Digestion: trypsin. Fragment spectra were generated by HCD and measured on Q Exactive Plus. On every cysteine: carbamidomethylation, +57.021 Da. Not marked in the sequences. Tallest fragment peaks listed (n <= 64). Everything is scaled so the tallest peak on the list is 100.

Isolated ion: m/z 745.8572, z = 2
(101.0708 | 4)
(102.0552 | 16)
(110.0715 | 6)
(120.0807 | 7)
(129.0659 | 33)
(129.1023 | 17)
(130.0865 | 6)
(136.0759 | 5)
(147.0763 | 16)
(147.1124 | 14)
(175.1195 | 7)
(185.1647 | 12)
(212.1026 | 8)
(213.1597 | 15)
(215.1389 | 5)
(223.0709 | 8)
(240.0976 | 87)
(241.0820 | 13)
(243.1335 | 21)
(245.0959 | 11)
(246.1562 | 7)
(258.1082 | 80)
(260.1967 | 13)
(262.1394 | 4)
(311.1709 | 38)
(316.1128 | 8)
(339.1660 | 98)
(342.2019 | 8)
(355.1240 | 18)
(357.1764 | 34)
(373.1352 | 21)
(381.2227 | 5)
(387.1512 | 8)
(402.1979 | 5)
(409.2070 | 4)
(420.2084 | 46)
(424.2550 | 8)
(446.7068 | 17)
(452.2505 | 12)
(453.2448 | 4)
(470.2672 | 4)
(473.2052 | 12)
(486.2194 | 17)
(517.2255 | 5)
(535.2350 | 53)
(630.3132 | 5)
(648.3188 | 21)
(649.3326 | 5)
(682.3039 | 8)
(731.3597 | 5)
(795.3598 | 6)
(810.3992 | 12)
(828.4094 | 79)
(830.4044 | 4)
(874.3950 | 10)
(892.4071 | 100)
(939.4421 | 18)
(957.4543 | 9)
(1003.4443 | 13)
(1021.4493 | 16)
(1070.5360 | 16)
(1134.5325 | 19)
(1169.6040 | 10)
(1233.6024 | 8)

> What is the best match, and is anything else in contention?
EQVLEPM(+15.99)LN(+0.98)GTDK - confident

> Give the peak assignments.
m/z 101.0708: Q immonium
m/z 102.0552: a1
m/z 129.1023: y1-H2O
m/z 130.0865: y1-NH3
m/z 147.1124: y1
m/z 185.1647: int VL-CO
m/z 213.1597: int VL
m/z 215.1389: int LE-CO
m/z 240.0976: b2-H2O
m/z 241.0820: b2-NH3
m/z 243.1335: int LE
m/z 245.0959: int PM(+15.99)
m/z 258.1082: b2
m/z 262.1394: y2
m/z 339.1660: b3-H2O
m/z 342.2019: int VLE
m/z 357.1764: b3
m/z 402.1979: y4-H2O
m/z 420.2084: y4
m/z 446.7068: y8²⁺
m/z 452.2505: b4-H2O
m/z 473.2052: int PM(+15.99)LN(+0.98)
m/z 517.2255: y5-H2O
m/z 535.2350: y5
m/z 630.3132: y6-H2O
m/z 648.3188: y6
m/z 731.3597: y7-CH4SO
m/z 795.3598: y7
m/z 828.4094: y8-CH4SO
m/z 874.3950: y8-H2O
m/z 892.4071: y8
m/z 939.4421: b8-NH3
m/z 957.4543: y9-CH4SO
m/z 1003.4443: y9-H2O
m/z 1021.4493: y9
m/z 1070.5360: y10-CH4SO
m/z 1134.5325: y10
m/z 1169.6040: y11-CH4SO
m/z 1233.6024: y11